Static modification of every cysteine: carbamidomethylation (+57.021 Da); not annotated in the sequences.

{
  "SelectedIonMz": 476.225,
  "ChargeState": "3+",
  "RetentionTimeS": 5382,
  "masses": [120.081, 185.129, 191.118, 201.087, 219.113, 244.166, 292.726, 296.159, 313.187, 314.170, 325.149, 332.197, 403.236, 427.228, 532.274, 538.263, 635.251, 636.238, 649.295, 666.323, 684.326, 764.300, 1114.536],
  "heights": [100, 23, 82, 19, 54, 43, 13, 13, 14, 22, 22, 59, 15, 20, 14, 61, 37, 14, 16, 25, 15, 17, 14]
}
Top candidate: AFLAELEQNS[Phospho]PK (prob. 99%)
Mods: phosphorylation on S10 | Calculated mass: 1425.6541 Da | Intensity explained: 79% | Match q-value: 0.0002 | From protein: Microtubule-actin cross-linking factor 1, isoforms 1/2/3/4/5 (MACF1, Q9UPN3) | Protein's organism: Homo sapiens | Order taken from the database: A1-F2, L6-S10, P11-K12
Annotated peaks: 120.081: immonium F, 191.118: a2, 332.197: b3, 219.113: b2, 244.166: y2, 635.251: y5-H2O, 185.129: int. LA, 314.170: int. LAE, 427.228: y4-H3PO4, 201.087: int. AE, 764.300: y6-H2O, 403.236: b4, 684.326: y6-H3PO4, 532.274: b5, 313.187: y3-H3PO4, 636.238: y5-NH3, 296.159: int. LAE-H2O

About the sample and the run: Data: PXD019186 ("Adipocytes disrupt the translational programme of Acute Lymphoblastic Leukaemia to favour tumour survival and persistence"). The material is from Homo sapiens. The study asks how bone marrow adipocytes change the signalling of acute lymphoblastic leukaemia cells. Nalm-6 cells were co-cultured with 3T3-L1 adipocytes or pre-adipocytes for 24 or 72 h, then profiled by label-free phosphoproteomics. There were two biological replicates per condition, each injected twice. Sample details: strain: Nalm-6; material: leukaemia cells isolated from co-culture; health: acute lymphoblastic leukaemia; medium: RPMI 1640 with 10% FBS; extract: phosphopeptides (TiO2 enrichment). The protease used was trypsin. Mass spectrometer used: Q Exactive.